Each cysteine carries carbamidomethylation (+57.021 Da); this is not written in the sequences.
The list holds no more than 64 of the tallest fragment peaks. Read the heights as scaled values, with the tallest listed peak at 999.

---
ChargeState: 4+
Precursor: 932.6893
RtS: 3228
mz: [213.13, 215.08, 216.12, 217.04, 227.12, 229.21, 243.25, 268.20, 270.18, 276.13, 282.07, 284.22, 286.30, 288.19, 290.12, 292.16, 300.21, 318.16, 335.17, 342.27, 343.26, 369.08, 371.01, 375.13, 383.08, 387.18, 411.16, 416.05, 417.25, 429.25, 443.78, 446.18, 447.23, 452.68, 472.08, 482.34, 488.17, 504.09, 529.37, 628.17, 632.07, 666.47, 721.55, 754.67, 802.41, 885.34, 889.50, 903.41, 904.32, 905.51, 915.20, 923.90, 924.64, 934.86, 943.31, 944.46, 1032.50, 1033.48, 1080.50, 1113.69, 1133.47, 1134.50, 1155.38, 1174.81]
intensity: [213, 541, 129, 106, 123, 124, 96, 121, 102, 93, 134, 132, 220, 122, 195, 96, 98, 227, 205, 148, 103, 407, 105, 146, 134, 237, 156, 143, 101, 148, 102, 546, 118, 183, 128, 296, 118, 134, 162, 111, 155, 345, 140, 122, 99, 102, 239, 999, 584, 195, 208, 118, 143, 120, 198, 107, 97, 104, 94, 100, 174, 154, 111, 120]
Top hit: DVATIEGEFSYDHEMNLPGYQPTTEPNYLQIR, probability 90%
Molecular formula: C165H243N41O56S | Backbone bonds with an ion: 10 of 31 | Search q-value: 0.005 | Residues the ladder does not order: D1-V2, I5-Q21, P22-T23, P26-Y28, I31-R32
Identified fragments: [(288.19, "y2"), (416.05, "y3"), (529.37, "y4"), (903.41, "y7"), (1032.50, "y8"), (1133.47, "y9"), (666.47, "y11²⁺"), (215.08, "b2"), (286.30, "b3"), (387.18, "b4"), (270.18, "y2-H2O"), (268.20, "b3-H2O"), (369.08, "b4-H2O"), (904.32, "y7 13C"), (1134.50, "y9 13C")]

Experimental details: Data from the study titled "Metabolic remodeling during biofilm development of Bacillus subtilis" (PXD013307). Biological source: Bacillus subtilis subsp. subtilis NCIB 3610 = ATCC 6051 = DSM 10. Sample details: strain: NCIB 3610; material: pellicle biofilm cells; time: 28 h. The proteins were cleaved with trypsin. MS2 fragmentation method: HCD. Expect fragment mass errors of up to 0.5 m/z.